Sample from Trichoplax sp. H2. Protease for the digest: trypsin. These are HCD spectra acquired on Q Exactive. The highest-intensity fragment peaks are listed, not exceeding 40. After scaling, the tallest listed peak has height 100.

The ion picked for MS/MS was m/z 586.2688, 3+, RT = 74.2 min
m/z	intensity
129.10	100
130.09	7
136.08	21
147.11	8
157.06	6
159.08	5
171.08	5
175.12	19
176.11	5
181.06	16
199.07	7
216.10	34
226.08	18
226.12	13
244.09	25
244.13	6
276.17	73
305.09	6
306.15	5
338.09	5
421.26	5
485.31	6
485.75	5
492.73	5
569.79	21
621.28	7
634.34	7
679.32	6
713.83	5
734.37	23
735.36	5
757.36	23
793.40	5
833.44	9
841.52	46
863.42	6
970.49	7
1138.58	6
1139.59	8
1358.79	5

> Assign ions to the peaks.
175.12 = y1 +R; 276.17 = y2 +T; 621.28 = y5 +TED; 734.37 = y6 +I; 833.44 = y7 +V; 970.49 = y8 +H; 485.75 = y8++; 1138.58 = y10 +PA; 569.79 = y10++; 757.36 = y14++; 244.09 = b2 +NE; 226.08 = b2-H2O; 216.10 = a2; 226.12 = int. GAP; 305.09 = int. SC[+57.0215]G; 306.15 = int. PAH

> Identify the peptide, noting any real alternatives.
1) NESC[+57.0215]GAPAHVITEDTR [99%]

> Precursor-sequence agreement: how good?
The theoretical m/z is 586.2688, which gives an error of 0.0 ppm.

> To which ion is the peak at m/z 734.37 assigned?
m/z 734.37 is identified as y6, representing the last 6 residues (ITEDTR), charge 1+.